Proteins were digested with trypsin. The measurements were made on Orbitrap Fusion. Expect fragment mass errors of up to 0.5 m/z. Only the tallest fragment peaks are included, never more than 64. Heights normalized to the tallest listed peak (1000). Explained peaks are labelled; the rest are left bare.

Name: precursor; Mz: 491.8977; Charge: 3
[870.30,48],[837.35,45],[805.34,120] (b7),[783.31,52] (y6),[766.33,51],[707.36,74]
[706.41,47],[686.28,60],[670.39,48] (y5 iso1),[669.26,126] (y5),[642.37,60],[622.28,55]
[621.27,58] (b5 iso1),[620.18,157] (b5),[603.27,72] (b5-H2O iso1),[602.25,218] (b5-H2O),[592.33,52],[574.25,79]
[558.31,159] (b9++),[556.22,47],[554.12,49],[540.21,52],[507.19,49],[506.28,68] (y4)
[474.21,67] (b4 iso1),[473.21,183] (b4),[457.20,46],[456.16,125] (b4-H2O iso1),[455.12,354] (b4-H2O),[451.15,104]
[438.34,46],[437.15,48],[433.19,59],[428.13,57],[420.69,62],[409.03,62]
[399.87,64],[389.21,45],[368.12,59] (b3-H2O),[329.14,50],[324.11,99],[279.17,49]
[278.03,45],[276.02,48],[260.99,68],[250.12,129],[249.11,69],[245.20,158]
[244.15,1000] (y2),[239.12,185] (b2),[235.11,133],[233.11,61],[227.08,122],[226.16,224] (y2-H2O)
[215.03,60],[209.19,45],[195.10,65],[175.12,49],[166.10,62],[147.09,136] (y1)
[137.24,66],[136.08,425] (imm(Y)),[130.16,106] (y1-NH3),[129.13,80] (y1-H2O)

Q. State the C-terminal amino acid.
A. Residue: lysine (K).

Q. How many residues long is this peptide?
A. The peptide is 12 residues long.

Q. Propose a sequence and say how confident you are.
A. HTFSFANYFDPK (0.99)

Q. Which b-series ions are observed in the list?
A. b2, b4, b5, b7 and b9.

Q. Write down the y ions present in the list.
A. y1, y2, y4, y5 and y6.

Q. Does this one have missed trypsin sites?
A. No missed sites.

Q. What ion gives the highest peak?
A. m/z: 244.15 | Ion: y2 | Description: the last 2 residues (PK), charge 1+